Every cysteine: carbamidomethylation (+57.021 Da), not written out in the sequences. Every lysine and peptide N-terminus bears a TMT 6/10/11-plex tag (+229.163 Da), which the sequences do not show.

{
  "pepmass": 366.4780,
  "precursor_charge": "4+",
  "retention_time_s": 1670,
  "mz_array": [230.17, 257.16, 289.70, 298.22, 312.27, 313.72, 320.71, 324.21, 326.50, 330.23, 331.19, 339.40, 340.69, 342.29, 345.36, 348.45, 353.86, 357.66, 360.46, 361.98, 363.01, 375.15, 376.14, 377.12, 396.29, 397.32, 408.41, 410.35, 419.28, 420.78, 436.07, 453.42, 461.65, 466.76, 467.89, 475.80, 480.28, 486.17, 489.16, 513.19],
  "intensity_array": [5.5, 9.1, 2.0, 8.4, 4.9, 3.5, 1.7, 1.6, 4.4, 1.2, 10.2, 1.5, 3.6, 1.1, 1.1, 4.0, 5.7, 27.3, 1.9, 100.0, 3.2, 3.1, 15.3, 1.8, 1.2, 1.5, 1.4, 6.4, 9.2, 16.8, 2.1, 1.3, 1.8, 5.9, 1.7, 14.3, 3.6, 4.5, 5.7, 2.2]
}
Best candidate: QQHTLLHK
Conf.: 99%
Modifications: only the fixed ones
Theoretical neutral mass: 1461.8822 Da
Bonds covered: 5 of 7
Observed mass: 1461.883 Da
Order not fixed by the main ion series: Q1-Q2, T4-L5
Peak annotations: 257.16 (y(2) 2+), 361.98 (prec-H2O 4+), 376.14 (y(1)), 377.12 (y(1) M+1), 419.28 (b(5) 2+), 420.78 (y(5) 2+), 475.80 (b(6) 2+), 486.17 (b(2)), 489.16 (y(6) 2+), 513.19 (y(2))

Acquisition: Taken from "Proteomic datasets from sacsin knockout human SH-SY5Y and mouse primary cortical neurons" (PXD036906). Species sampled: Mus musculus. Proteins were cut into peptides with trypsin. Which fragmentation method? CID. MS2 resolution: low (0.5 m/z tolerance).